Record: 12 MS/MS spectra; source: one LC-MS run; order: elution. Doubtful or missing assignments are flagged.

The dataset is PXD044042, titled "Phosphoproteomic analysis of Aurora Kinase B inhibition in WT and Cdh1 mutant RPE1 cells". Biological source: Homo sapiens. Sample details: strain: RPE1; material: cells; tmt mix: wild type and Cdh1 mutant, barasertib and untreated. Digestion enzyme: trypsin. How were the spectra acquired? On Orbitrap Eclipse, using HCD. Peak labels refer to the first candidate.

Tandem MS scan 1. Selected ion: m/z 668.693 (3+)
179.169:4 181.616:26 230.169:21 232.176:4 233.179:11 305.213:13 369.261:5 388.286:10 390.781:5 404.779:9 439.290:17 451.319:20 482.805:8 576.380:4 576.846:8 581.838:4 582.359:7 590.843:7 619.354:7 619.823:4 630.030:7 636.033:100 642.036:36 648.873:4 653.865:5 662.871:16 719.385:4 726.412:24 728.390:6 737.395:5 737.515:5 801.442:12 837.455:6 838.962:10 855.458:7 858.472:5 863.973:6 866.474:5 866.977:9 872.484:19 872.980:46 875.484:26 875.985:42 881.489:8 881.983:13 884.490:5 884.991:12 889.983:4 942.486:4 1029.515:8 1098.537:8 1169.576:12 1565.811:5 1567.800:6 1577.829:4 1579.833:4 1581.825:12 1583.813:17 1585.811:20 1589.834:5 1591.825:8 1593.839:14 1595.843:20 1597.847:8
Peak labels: y1 451.319, y2 582.359, y4 726.412, y5 855.458, y6 942.486, y7 1029.515, b1 737.515, b1²⁺ 369.261, b2²⁺ 404.779, y8-H3PO4 1098.537, y9-H3PO4 1169.576, b3-H3PO4²⁺ 439.290, b4-H3PO4²⁺ 482.805, b6-H3PO4²⁺ 590.843, b7-H3PO4²⁺ 619.354, b8-H3PO4²⁺ 662.871, b9-H3PO4²⁺ 728.390, precursor-H3PO4³⁺ 636.033, tag ion 305.213
Top hit: (tmtpro)-K(tmtpro)AS(ph)SSEGSMK(tmtpro)
Certainty: near certain
Chemical formula: C63[13C]21H146N15[15N]6O29PS | Protein: HMG domain-containing protein 4 (HMGXB4, Q9UGU5) | Position in protein: 478-487 | Organism: Homo sapiens

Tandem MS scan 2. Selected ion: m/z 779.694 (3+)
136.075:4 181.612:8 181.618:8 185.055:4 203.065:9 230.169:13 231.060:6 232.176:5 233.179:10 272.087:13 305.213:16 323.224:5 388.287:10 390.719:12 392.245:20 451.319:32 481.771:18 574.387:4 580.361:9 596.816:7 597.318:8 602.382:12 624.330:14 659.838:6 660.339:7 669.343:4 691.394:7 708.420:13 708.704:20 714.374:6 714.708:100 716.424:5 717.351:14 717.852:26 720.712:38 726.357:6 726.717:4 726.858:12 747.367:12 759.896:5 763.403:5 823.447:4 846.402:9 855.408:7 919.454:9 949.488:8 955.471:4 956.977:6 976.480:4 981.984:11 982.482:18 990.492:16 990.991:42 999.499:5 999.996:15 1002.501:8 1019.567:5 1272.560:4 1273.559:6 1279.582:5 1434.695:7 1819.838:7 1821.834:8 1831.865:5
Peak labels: y1 451.319, y2 580.361, y3 708.420, y4 823.447, b3 624.330, b4²⁺ 390.719, y3-NH3 691.394, y6-H3PO4 949.488, b4-NH3 763.403, b6-H3PO4²⁺ 481.771, b8-H3PO4²⁺ 596.816, tag ion 305.213, b8-H3PO4²⁺ iso1 597.318
Top hit: (tmtpro)-GFDRLS(ph)TEGS(ph)DQEK(tmtpro)
Certainty: very likely
Chemical formula: C80[13C]14H153N21[15N]4O39P2 | Protein: Peptidyl-glycine alpha-amidating monooxygenase (PAM, P19021) | Position in protein: 937-950 | Organism: Homo sapiens

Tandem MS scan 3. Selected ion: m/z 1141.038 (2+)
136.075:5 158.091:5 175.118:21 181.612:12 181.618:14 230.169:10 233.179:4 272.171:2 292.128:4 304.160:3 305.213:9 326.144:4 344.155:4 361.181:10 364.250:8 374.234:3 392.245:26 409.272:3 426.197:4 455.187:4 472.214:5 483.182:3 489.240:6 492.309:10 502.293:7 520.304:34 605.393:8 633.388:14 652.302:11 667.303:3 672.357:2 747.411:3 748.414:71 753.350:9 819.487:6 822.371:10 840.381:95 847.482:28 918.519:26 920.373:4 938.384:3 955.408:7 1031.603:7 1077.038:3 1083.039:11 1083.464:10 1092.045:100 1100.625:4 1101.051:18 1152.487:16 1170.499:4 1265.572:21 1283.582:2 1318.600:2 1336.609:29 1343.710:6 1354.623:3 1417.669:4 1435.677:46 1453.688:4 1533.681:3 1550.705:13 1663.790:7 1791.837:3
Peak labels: y1 175.118, y2 304.160, y3 361.181, y4 489.240, y5 652.302, y6 753.350, y7 840.381, y8 955.408, y9 1083.464, b1 392.245, b2 520.304, b3 633.388, b4 748.414, b5 847.482, b6 918.519, b7 1031.603, y1-NH3 158.091, y3-NH3 344.155, y4-NH3 472.214, y7-H2O 822.371, y8-NH3 938.384, y10-H3PO4 1152.487, y11-H3PO4 1265.572, y12-H3PO4 1336.609, y13-H3PO4 1435.677, y14-H3PO4 1550.705, y15-H3PO4 1663.790, y16-H3PO4 1791.837, b2-H2O 502.293, b8-H3PO4 1100.625, b10-H3PO4 1343.710, a1 364.250, a2 492.309, a3 605.393, a5 819.487, precursor-H3PO4²⁺ 1092.045, int(YQ) 292.128, imm(Y) 136.075, tag ion 305.213
Top hit: (tmtpro)-SQIDVALS(ph)QDSTYQGER
Certainty: near certain
Chemical formula: C86[13C]7H151N24[15N]2O38P | Protein: Regulator of nonsense transcripts 1 (UPF1, Q92900) | Position in protein: 1100-1116 | Organism: Homo sapiens

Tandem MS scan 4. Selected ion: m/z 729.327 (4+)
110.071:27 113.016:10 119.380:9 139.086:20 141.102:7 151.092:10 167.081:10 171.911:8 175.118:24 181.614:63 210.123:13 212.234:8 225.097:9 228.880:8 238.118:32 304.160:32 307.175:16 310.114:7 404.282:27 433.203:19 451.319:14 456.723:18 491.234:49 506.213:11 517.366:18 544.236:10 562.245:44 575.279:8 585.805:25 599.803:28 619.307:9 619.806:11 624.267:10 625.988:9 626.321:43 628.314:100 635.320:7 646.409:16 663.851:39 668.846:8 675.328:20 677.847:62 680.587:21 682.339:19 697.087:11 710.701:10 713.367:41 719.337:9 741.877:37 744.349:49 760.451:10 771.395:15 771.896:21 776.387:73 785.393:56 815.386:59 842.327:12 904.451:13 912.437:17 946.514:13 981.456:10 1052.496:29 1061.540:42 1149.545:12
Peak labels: y1 175.118, y2 304.160, y3 433.203, y4 562.245, y5 675.328, y6 842.327, b1 404.282, b2 517.366, b3 646.409, b4 760.451, b6 946.514, b7 1061.540, b8²⁺ 599.803, b9²⁺ 628.314, b10²⁺ 677.847, b11²⁺ 713.367, b12²⁺ 741.877, b13²⁺ 785.393, y4-H2O 544.236, y6-H3PO4 744.349, y7-H3PO4 815.386, y8-H3PO4 912.437, y8-H3PO4²⁺ 456.723, y11-H3PO4²⁺ 624.267, b9-H2O²⁺ 619.307, b9-NH3²⁺ 619.806, b10-H2O²⁺ 668.846, b13-H2O²⁺ 776.387, int(DHG) 310.114, imm(H) 110.071
Top hit: (tmtpro)-VLENGEDHGVAGSPAS(ph)PAS(ph)IEEER
Certainty: very likely
Alternative assignments: (tmtpro)-VLENGEDHGVAGS(ph)PASPAS(ph)IEEER, long shot
Positional isomers that this scan does not fully resolve.
Chemical formula: C109[13C]7H187N31[15N]2O50P2 | Protein: Bromodomain and PHD finger-containing protein 3 (BRPF3, Q9ULD4) | Position in protein: 947-970 | Organism: Homo sapiens

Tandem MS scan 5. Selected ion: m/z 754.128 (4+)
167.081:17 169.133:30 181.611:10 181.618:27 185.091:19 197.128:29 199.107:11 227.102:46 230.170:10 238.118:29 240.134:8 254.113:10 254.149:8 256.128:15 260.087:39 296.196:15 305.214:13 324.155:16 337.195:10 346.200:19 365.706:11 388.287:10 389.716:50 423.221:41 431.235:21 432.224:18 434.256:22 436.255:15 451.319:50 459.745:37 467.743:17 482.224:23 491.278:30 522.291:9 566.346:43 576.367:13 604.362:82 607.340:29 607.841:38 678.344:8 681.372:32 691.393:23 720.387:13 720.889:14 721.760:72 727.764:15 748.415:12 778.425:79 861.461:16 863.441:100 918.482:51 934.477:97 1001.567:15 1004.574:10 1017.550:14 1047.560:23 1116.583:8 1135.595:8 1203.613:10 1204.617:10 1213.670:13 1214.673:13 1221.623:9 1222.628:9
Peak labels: y1 451.319, y2 566.346, y3 681.372, y4 778.425, y4²⁺ 389.716, b1 434.256, b2 491.278, b3 604.362, b4 691.393, b5 748.415, b6 863.441, b7 934.477, b8 1047.560, b10 1221.623, y5-H3PO4 861.461, y5-H3PO4²⁺ 431.235, y6-H3PO4 918.482, y6-H3PO4²⁺ 459.745, y7-H3PO4 1017.550, y9-H3PO4 1213.670, y9-H3PO4²⁺ 607.340, y11-H3PO4²⁺ 720.387, b9-H2O 1116.583, b10-H2O 1203.613, a3 576.367, int(SP-H2O) 167.081, int(PV-CO) 169.133, int(SP) 185.091, int(PV) 197.128, int(PE-CO) 199.107, int(PE) 227.102, int(PSA-H2O) 238.118, int(PSA) 256.128, int(SGD) 260.087, int(PVV) 296.196, int(PEP) 324.155, int(PEPV) 423.221, int(PSAPE) 482.224, int(PEPVV) 522.291, tag ion 305.214, y9-H3PO4²⁺ iso1 607.841, y11-H3PO4²⁺ iso1 720.889, b10-H2O iso1 1204.617, y9-H3PO4 iso1 1214.673, b10 iso1 1222.628
Top hit: (tmtpro)-EGLSGDALSSPSAPEPVVGT(ph)PDDK(tmtpro)
Certainty: near certain
Chemical formula: C114[13C]14H208N27[15N]4O49P | Protein: SEC14-like protein 1 (SEC14L1, Q92503) | Position in protein: 215-238 | Organism: Homo sapiens

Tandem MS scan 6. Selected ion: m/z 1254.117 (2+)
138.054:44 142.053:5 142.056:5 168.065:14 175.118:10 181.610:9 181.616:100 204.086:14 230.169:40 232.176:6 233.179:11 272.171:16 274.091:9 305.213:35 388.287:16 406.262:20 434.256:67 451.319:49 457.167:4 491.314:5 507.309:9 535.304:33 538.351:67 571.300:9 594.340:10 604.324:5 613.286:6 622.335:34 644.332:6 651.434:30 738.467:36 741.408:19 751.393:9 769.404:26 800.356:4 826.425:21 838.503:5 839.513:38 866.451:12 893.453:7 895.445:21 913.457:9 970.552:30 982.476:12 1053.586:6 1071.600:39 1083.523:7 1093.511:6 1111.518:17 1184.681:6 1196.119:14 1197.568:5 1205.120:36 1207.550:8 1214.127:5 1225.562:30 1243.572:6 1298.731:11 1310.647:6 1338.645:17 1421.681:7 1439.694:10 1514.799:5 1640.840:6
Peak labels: y1 451.319, y2 538.351, y3 651.434, y4 738.467, y5 839.513, y6 970.552, y7 1071.600, y8 1184.681, y9 1298.731, b1 434.256, b2 535.304, b3 622.335, b4 769.404, b5 826.425, b6 913.457, y7-H2O 1053.586, y13-H3PO4 1640.840, b3-H2O 604.324, b4-H2O 751.393, b6-H2O 895.445, b7-H3PO4 982.476, b8-H3PO4 1111.518, b9-H3PO4 1225.562, b10-H3PO4 1338.645, b11-H3PO4 1439.694, a1 406.262, a2 507.309, a3 594.340, a4 741.408, precursor-H3PO4²⁺ 1205.120, tag ion 305.213
Top hit: (tmtpro)-ETSFGSS(ph)ENITMTSLSK(tmtpro)
Certainty: likely
Alternative assignments: (tmtpro)-ETSFGS(ph)SENITMTSLSK(tmtpro), long shot
Positional isomers that this scan does not fully resolve.
Protein: Synergin gamma (SYNRG, Q9UMZ2) | Position in protein: 930-946 | Organism: Homo sapiens

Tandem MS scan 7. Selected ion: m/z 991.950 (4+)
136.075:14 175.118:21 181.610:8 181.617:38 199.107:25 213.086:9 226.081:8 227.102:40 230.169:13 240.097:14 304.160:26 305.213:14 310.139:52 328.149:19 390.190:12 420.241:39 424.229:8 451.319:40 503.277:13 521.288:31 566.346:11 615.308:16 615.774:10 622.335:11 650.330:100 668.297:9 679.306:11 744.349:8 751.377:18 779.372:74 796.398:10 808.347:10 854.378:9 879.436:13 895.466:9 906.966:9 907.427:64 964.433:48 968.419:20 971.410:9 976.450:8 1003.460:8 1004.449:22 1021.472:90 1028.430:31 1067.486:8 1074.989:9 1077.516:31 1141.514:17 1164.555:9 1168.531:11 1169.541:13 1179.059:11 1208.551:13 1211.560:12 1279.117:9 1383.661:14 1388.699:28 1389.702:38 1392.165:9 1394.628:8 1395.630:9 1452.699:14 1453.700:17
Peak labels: y1 175.118, y2 304.160, y5 679.306, y6 808.347, y7 971.410, y8 1028.430, y9 1141.514, y12 1452.699, b1 420.241, b2 521.288, b3 650.330, b4 779.372, b5 907.427, b6 1021.472, y5-CH4SO 615.308, y6-CH4SO 744.349, y8-CH4SO 964.433, y9-CH4SO 1077.516, y12-CH4SO 1388.699, b2-H2O 503.277, b6-H2O 1003.460, b6-NH3 1004.449, a3 622.335, a4 751.377, a5 879.436, int(PT) 199.107, int(PE) 227.102, int(PET-H2O) 310.139, int(PET) 328.149, imm(Y) 136.075, tag ion 305.213, y12-CH4SO iso1 1389.702, y12 iso1 1453.700
Top hit: (tmtpro)-DTEEQNPETVNWEDRPST(ph)PTILGYEVM(ox)EER
Certainty: toss-up
Alternative assignments: (tmtpro)-DTEEQNPET(ph)VNWEDRPSTPTILGYEVM(ox)EER, long shot; (tmtpro)-DTEEQNPETVNWEDRPS(ph)TPTILGYEVM(ox)EER, long shot
Positional isomers that this scan does not fully resolve.
Protein: Sorting nexin-16 (SNX16, P57768) | Position in protein: 92-121 | Organism: Homo sapiens

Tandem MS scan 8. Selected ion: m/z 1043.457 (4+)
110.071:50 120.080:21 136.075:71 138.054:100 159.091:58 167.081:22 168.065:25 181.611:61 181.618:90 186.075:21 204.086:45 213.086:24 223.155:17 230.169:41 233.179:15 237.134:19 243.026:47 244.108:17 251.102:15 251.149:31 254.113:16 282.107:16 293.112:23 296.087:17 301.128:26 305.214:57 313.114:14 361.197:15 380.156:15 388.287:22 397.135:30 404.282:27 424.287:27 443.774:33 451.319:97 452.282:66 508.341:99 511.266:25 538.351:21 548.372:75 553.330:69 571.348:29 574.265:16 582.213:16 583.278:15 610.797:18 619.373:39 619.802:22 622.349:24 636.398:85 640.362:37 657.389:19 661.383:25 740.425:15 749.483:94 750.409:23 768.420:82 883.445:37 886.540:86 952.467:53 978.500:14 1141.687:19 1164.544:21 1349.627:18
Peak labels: y1 451.319, y2 508.341, y3 636.398, y4 749.483, y5 886.540, y5²⁺ 443.774, b1 452.282, b2 553.330, b3 640.362, b4 768.420, b5 883.445, y3-NH3 619.373, b3-H2O 622.349, b4-H2O 750.409, b6-H3PO4 952.467, b8-H3PO4 1164.544, b10-H3PO4 1349.627, a1 424.287, a4 740.425, int(PD) 213.086, int(HL-CO) 223.155, int(VH) 237.134, int(GW) 244.108, int(HL) 251.149, int(YE) 293.112, int(GGW) 301.128, imm(H) 110.071, imm(F) 120.080, imm(Y) 136.075, imm(W) 159.091, tag ion 305.214
Top hit: (tmtpro)-FTSQDS(ph)PDGQYENSEGGWMEDYDYVHLQGK(tmtpro)
Certainty: very likely
Chemical formula: C167[13C]14H259N40[15N]4O65PS | Protein: Breast cancer anti-estrogen resistance protein 1 (BCAR1, P56945) | Position in protein: 643-672 | Organism: Homo sapiens

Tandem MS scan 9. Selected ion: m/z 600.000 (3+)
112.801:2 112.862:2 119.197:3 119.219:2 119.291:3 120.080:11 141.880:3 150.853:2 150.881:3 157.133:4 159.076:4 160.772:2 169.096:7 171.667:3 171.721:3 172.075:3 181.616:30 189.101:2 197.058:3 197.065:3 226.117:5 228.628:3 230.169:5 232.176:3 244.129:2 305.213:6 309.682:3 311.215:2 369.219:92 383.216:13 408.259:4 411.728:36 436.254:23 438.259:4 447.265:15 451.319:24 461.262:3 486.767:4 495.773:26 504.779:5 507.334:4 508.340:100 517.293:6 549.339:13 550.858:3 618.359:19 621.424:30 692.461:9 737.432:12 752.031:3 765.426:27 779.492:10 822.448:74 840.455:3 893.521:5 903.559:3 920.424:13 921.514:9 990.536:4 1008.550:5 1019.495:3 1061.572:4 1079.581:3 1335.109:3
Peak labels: y1 451.319, y2 508.340, y3 621.424, y3²⁺ 311.215, y4 692.461, y5 779.492, b1 436.254, b2 549.339, b5 920.424, b6 1019.495, b3-H3PO4 618.359, b4-H3PO4 765.426, b5-H3PO4 822.448, b6-H3PO4 921.514, b7-H3PO4 1008.550, b8-H3PO4 1079.581, a1 408.259, int(SA) 159.076, int(GVS-H2O) 226.117, int(GVS) 244.129, imm(F) 120.080, tag ion 305.213
Top hit: (tmtpro)-MLS(ph)FGVSALGK(tmtpro)
Certainty: near certain
Chemical formula: C66[13C]14H135N14[15N]4O23PS | Protein: Protein AHNAK2 (AHNAK2, Q8IVF2) | Position in protein: 2325-2335 | Organism: Homo sapiens

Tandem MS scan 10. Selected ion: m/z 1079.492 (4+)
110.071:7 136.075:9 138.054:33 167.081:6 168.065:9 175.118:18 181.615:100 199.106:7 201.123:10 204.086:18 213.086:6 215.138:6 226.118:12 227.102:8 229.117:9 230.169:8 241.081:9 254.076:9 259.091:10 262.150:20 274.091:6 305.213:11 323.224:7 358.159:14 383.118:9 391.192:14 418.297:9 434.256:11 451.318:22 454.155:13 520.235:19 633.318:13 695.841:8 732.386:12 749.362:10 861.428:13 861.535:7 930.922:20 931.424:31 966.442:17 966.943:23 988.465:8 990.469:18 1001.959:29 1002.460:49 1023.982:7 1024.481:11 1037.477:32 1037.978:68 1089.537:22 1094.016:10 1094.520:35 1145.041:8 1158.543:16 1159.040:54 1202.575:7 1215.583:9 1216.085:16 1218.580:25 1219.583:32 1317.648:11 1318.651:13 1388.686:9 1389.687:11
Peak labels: y1 175.118, y2 262.150, y3 391.192, y4 520.235, y5 633.318, y6 732.386, y7 861.428, y8 990.469, y9 1089.537, y10 1218.580, y11 1317.648, y12 1388.686, b1 434.256, b4 749.362, b10²⁺ 695.841, b14²⁺ 930.922, b15²⁺ 966.442, b16²⁺ 1001.959, b17²⁺ 1037.477, b18²⁺ 1094.016, b19²⁺ 1158.543, int(EVE) 358.159, tag ion 305.213, b14²⁺ iso1 931.424, b15²⁺ iso1 966.943, b16²⁺ iso1 1002.460, b17²⁺ iso1 1037.978, y10 iso1 1219.583, y11 iso1 1318.651, y12 iso1 1389.687
Top hit: (tmtpro)-EGEELGEGERPEEDAAALELSS(ph)DEAVEVEEVIEESR
Certainty: toss-up
Alternative assignments: (tmtpro)-EGEELGEGERPEEDAAALELS(ph)SDEAVEVEEVIEESR, long shot
Positional isomers that this scan does not fully resolve.
Protein: Caveolae-associated protein 1 (CAVIN1, Q6NZI2) | Position in protein: 182-217 | Organism: Homo sapiens

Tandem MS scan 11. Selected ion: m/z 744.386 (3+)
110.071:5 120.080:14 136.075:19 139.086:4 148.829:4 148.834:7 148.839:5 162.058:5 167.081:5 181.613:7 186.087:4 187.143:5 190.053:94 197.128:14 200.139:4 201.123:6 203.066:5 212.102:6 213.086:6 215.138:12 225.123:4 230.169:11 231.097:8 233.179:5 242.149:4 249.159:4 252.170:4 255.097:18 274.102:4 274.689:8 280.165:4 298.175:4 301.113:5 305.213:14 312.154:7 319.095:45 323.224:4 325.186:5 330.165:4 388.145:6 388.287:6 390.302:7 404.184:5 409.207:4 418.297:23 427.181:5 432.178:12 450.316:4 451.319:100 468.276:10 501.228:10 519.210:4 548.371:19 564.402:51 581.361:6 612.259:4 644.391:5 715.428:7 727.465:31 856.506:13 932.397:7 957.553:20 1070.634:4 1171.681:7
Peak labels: y1 451.319, y2 564.402, y3 727.465, y4 856.506, y5 957.553, y6 1070.634, y7 1171.681, b1 190.053, b2 319.095, b3 432.178, b4 519.210, b8 932.397, b2-CH4SO 255.097, a1 162.058, a3 404.184, int(AN) 186.087, int(TL-CO) 187.143, int(TL-H2O) 197.128, int(LS) 201.123, int(SD) 203.066, int(TE-H2O) 213.086, int(TL) 215.138, int(TE) 231.097, int(LQ) 242.149, int(SDA) 274.102, int(DAN) 301.113, int(ELS-H2O) 312.154, int(ELS) 330.165, int(SDAN) 388.145, imm(Y) 136.075, tag ion 305.213
Top hit: (ac)-M(ox)ELSDANLQTLTEYLK(tmtpro)
Certainty: near certain
Chemical formula: C91[13C]7H160N20[15N]2O34S | Protein: Exportin-2 (CSE1L, P55060) | Position in protein: 1-16 | Organism: Homo sapiens

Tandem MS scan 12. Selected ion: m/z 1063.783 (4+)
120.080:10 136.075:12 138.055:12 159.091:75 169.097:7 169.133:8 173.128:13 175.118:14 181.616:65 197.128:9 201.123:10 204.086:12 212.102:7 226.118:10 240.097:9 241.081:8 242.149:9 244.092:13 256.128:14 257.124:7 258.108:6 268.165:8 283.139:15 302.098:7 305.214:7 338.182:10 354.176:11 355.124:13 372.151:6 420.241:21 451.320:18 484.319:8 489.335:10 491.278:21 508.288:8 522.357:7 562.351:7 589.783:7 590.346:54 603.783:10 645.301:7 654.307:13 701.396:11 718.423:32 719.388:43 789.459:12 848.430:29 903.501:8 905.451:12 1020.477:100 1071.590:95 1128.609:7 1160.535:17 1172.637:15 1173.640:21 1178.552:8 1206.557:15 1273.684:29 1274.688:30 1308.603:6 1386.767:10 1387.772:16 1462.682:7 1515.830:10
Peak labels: y1 175.118, y2 338.182, y4 508.288, y6 718.423, y7 789.459, y8 903.501, y10 1071.590, y11 1172.637, y12 1273.684, y13 1386.767, b1 420.241, b2 491.278, b3 590.346, b4 719.388, b5 848.430, b6 905.451, b7 1020.477, b8 1206.557, y6-NH3 701.396, a3 562.351, int(PA) 169.097, int(TV-CO) 173.128, int(TV) 201.123, int(LQ) 242.149, int(DQ) 244.092, int(QQ) 257.124, int(PIG) 268.165, int(PAN) 283.139, int(EGD) 302.098, int(PANA) 354.176, int(DQQ) 372.151, imm(Y) 136.075, imm(W) 159.091, tag ion 305.214, y11 iso1 1173.640, y12 iso1 1274.688, y13 iso1 1387.772
Top hit: (tmtpro)-DAVEEGDWTATVVDQQDC(cam)TLSLQLTTPANAPIGLYR
Certainty: near certain
Chemical formula: C178[13C]7H292N46[15N]2O64S | Protein: Protein-glutamine gamma-glutamyltransferase 2 (TGM2, P21980) | Position in protein: 81-116 | Organism: Homo sapiens